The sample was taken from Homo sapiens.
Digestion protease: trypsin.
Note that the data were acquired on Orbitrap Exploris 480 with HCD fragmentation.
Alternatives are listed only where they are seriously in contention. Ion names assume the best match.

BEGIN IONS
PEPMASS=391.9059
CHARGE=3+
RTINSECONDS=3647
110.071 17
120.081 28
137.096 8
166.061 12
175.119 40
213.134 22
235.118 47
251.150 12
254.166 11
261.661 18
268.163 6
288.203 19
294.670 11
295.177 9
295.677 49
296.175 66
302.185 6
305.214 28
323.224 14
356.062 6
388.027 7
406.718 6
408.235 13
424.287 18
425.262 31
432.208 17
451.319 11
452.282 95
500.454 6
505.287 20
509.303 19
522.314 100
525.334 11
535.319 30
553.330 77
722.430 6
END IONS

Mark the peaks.
| m/z | ion |
|---|---|
| 175.12 | y1 |
| 288.20 | y2 |
| 425.26 | y3 |
| 213.13 | y3(2+) |
| 522.31 | y4 |
| 261.66 | y4(2+) |
| 722.43 | y6 |
| 452.28 | b1 |
| 553.33 | b2 |
| 408.24 | y3-NH3 |
| 505.29 | y4-NH3 |
| 535.32 | b2-H2O |
| 424.29 | a1 |
| 525.33 | a2 |
| 235.12 | int. PH |
| 251.15 | int. HL |
| 110.07 | immonium H |
| 120.08 | immonium F |
| 305.21 | cleaved tag |

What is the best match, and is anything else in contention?
1. (+304.21)-FTVPHLR 99%